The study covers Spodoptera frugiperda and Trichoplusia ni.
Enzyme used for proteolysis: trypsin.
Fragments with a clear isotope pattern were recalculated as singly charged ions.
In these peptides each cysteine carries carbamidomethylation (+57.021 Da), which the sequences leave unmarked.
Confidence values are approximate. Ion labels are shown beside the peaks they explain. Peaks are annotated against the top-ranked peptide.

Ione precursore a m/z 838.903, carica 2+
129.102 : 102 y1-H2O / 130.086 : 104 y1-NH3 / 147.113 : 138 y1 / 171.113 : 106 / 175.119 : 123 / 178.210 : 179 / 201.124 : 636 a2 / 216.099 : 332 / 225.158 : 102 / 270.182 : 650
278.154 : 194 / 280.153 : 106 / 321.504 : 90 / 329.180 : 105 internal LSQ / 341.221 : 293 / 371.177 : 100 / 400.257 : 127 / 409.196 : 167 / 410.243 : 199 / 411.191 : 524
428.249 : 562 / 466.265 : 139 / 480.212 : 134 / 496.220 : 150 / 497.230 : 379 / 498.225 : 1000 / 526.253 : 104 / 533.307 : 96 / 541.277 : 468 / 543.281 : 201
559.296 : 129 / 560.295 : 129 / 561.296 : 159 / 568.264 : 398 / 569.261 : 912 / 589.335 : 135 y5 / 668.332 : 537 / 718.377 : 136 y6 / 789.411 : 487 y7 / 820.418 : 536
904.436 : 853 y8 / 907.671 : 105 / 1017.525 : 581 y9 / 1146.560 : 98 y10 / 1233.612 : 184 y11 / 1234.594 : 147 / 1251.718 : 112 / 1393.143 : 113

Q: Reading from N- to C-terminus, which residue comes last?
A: Residue: lysine (K).

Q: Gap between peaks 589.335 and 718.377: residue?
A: The gap equals 129.042 and corresponds to glutamate (E), which has a residue mass of 129.043.

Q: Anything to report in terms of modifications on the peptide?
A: Yes, the peptide is modified: deamidation on N8.

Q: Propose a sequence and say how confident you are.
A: DLSQSELN[Deamidated]AETNNLK, 99%